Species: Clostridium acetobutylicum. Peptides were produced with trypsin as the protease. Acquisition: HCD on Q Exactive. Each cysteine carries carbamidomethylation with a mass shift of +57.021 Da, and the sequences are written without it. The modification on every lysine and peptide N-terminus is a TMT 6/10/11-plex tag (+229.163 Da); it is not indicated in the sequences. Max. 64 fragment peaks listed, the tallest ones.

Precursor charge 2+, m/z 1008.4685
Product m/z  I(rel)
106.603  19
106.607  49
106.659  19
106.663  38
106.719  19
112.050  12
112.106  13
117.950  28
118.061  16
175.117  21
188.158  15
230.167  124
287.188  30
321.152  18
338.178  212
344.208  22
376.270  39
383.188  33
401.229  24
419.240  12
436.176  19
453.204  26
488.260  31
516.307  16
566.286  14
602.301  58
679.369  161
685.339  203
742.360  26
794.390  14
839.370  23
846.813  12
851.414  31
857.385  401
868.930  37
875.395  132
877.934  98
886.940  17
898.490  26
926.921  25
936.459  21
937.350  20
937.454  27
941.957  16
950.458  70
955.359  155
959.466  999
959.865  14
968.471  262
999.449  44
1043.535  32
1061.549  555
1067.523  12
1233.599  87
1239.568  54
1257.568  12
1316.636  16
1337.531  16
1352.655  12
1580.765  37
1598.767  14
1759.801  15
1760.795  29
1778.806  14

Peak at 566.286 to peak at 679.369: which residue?
The separation is 113.083, consistent with leucine or isoleucine (L/I) at residue mass 113.084.

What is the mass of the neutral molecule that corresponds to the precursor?
2014.922 Da, which is the difference m/z − 1.00728 multiplied by 2.

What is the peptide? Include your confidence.
#1 GGGSNT(+79.97)GDPLGDIIDRY | high

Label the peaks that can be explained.
p-98^2 at 959.47; y9 at 1061.55; b8-98 at 857.39; y2 at 338.18; b6-98 at 685.34; y5 at 679.37; b8 at 955.36; whole tag at 230.17; y11 at 1233.60; b5 at 602.30; b12-98 at 1239.57; p-18^2 at 999.45; b16-98^2 at 868.93; b15-98 at 1580.77; internal-GDPL at 383.19; y9-18 at 1043.54; b4 at 488.26; y7 at 851.41; b1 at 287.19; y3 at 453.20; b7-98 at 742.36; b3 at 401.23; b2 at 344.21; b8-18 at 937.35; y3-17 at 436.18; y2-17 at 321.15; y12-98 at 1316.64; b12 at 1337.53; y6 at 794.39; y4 at 566.29; b13-98 at 1352.66; b10-98 at 1067.52

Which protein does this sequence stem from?
Mannose/fructose-specific phosphotransferase system component IIC (manY/levF, Q97TN1), residues 252 to 268.